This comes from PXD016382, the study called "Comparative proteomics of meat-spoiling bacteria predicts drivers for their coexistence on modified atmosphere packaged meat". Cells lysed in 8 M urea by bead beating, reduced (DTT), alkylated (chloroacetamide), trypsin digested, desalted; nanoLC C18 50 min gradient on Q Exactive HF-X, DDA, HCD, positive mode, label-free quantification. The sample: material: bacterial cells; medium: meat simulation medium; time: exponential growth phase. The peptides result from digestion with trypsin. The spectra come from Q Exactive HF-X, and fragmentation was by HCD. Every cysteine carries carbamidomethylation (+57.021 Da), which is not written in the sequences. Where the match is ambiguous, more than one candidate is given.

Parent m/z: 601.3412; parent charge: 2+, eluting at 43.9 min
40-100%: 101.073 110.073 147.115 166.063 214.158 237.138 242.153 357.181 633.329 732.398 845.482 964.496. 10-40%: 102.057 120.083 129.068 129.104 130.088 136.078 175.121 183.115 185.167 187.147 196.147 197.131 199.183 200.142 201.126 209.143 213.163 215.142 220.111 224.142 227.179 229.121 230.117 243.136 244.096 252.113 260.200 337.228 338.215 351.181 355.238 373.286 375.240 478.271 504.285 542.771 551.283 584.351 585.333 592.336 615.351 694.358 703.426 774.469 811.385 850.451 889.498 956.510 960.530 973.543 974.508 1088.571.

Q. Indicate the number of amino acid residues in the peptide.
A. A total of 11 residues.

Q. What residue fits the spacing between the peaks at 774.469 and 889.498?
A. A residue mass of 115.027, that of aspartate (D), matches the observed gap of 115.029.

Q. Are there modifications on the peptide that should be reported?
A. No, none to report.

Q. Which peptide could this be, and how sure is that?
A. QIADACAVIIK
Estimated probability: 99%

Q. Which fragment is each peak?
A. a1 = 101.073 | y1-H2O = 129.104 | y1-NH3 = 130.088 | y1 = 147.115 | a2 = 214.158 | b2-H2O = 224.142 | b2 = 242.153 | y2 = 260.200 | y3 = 373.286 | precursor-H2O(2+) = 592.336 | y6 = 703.426 | y7 = 774.469 | b8-H2O = 811.385 | y8 = 889.498 | y9 = 960.530
Looks chimeric with: LDQIVEESLR (2+), giving y1 = 175.121 | b2 = 229.121 | b3 = 357.181 | y3 = 375.240 | y4 = 504.285 | y5 = 633.329 | y6 = 732.398 | y7 = 845.482 | y8 = 973.543 | y9 = 1088.571